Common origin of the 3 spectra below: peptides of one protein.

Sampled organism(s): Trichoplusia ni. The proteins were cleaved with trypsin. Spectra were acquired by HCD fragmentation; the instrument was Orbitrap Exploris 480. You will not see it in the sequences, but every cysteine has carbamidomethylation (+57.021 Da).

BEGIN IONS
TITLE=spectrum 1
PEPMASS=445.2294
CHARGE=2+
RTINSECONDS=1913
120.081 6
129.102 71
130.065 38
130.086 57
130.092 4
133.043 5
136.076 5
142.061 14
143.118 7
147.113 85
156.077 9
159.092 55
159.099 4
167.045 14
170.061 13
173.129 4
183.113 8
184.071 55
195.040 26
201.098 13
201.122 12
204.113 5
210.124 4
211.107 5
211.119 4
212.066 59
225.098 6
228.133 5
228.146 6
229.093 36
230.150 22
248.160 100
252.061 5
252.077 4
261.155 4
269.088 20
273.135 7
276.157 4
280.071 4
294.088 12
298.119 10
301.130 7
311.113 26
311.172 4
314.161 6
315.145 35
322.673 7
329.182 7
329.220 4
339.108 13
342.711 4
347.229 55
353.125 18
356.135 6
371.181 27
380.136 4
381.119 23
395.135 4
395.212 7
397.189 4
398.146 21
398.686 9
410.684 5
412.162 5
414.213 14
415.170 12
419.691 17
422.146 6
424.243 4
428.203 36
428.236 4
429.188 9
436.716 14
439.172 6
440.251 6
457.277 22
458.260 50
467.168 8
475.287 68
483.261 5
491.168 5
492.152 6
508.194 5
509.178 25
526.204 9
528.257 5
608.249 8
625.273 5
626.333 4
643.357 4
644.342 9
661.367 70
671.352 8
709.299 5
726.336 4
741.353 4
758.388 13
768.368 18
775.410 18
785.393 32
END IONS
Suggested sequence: NNWQVTK
Conf.: 0.99
Other contenders: n/a
Peak identities: y2 at 248.160 | y1 at 147.113 | y1-H2O at 129.102 | y5 at 661.367 | y4 at 475.287 | b2-NH3 at 212.066 | y1-NH3 at 130.086 | imm. W at 159.092 | y3 at 347.229 | y4-NH3 at 458.260 | b2 at 229.093 | internal-WQ at 315.145 | y2-H2O at 230.150 | y4-H2O at 457.277 | b3-NH3 at 398.146 | y6 at 775.410 | precursor-NH3++ at 436.716 | internal-WQV at 414.213 | y6-NH3 at 758.388 | a2 at 201.098 | internal-VT at 201.122 | b3 at 415.170 | y5-NH3 at 644.342 | internal-NWQ at 429.188 | b4-NH3 at 526.204 | internal-VT-H2O at 183.113 | internal-NW at 301.130 | internal-NW-CO at 273.135 | internal-QVT at 329.182 | y5-NH3++ at 322.673 | b5-NH3 at 625.273 | internal-NWQV at 528.257 | internal-QV at 228.133 | internal-QVT-H2O at 311.172 | y3-H2O at 329.220 | internal-VT-CO at 173.129 | y5-H2O at 643.357

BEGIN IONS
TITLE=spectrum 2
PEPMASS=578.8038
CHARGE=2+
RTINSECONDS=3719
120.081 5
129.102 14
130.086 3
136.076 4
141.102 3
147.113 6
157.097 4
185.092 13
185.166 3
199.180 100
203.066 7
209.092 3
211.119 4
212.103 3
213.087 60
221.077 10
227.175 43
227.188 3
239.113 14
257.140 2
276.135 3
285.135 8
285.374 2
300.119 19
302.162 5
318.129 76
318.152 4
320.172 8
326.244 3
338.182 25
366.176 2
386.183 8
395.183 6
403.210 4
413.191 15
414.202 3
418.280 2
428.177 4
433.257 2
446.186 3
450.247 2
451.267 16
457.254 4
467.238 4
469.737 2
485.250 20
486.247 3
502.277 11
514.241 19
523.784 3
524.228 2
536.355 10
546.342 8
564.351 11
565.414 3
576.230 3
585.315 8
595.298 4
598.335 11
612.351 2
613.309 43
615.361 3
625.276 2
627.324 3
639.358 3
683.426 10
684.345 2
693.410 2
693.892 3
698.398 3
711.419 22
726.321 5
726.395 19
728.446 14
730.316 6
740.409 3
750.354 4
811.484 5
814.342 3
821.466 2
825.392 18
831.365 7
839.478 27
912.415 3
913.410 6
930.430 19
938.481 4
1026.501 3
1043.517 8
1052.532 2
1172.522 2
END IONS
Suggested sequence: LLVTHFQPDS
Conf.: 0.99
Other contenders: n/a
Peak identities: a2 at 199.180 | y3 at 318.129 | internal-PD at 213.087 | b2 at 227.175 | b7 at 839.478 | internal-VTH at 338.182 | b6 at 711.419 | internal-VTHF at 485.250 | y8 at 930.430 | y3-H2O at 300.119 | internal-THFQ at 514.241 | internal-LVTH at 451.267 | internal-HFQ at 413.191 | internal-TH at 239.113 | internal-PD-CO at 185.092 | b5 at 564.351 | a5 at 536.355 | a6 at 683.426 | y2 at 221.077 | b5-H2O at 546.342 | internal-HF at 285.135 | internal-THF at 386.183 | internal-VTH-H2O at 320.172 | y9 at 1043.517 | y7 at 831.365 | y2-H2O at 203.066 | y6 at 730.316 | y8-NH3 at 913.410 | a7 at 811.484 | imm. F at 120.081 | y4-H2O at 428.177 | internal-TH-CO at 211.119 | y7-NH3 at 814.342 | y5-NH3 at 576.230 | b3 at 326.244 | internal-FQ at 276.135 | y8-H2O at 912.415 | y4 at 446.186 | b7-H2O at 821.466 | b6-H2O at 693.410 | internal-HF-CO at 257.140

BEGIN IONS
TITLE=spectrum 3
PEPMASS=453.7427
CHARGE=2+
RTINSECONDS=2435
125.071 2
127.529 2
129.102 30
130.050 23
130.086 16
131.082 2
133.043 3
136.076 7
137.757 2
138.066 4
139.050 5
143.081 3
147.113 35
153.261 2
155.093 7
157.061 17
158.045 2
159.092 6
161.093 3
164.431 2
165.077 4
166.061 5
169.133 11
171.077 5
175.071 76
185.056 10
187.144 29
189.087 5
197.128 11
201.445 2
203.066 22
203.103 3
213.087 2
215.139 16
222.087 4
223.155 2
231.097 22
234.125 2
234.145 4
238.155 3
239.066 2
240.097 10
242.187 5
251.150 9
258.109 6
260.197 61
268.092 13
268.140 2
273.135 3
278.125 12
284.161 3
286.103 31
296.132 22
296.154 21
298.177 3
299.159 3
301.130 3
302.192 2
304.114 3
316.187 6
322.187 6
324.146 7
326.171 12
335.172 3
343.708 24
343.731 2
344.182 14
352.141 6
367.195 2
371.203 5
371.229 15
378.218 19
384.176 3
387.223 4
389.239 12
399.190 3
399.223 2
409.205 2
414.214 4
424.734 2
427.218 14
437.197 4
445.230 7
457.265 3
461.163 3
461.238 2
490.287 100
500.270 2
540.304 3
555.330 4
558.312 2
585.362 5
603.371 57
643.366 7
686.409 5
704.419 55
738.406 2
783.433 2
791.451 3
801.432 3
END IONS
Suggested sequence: DSTITELK
Conf.: 0.99
Other contenders: n/a
Peak identities: y4 at 490.287 | a2 at 175.071 | y2 at 260.197 | y5 at 603.371 | y6 at 704.419 | y1 at 147.113 | b3-H2O at 286.103 | y1-H2O at 129.102 | internal-TI-CO at 187.144 | y6-H2O++ at 343.708 | internal-TE at 231.097 | b2 at 203.066 | internal-TI at 215.139 | y1-NH3 at 130.086 | y3-H2O at 371.229 | internal-ITE at 344.182 | y3 at 389.239 | internal-ITE-H2O at 326.171 | internal-TI-H2O at 197.128 | b2-H2O at 185.056 | precursor-NH3++ at 445.230 | internal-TIT at 316.187 | y2-H2O at 242.187 | y6-H2O at 686.409 | y5-H2O at 585.362 | internal-ST at 189.087 | internal-ST-H2O at 171.077 | y7-H2O++ at 387.223 | internal-TIT-H2O at 298.177 | internal-ITEL at 457.265 | b3 at 304.114 | internal-ST-CO at 161.093 | b4-H2O at 399.190 | y7 at 791.451 | internal-TE-CO at 203.103 | internal-TE-H2O at 213.087 | y5++ at 302.192

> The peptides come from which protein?
ARF GTPase-activating protein GIT2 (LOC113504452, A0A7E5WQB4).

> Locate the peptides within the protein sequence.
DSTITELK (467-474), NNWQVTK (567-573), LLVTHFQPDS (702-711).

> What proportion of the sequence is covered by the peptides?
Out of 711 residues, 25; that is 4%.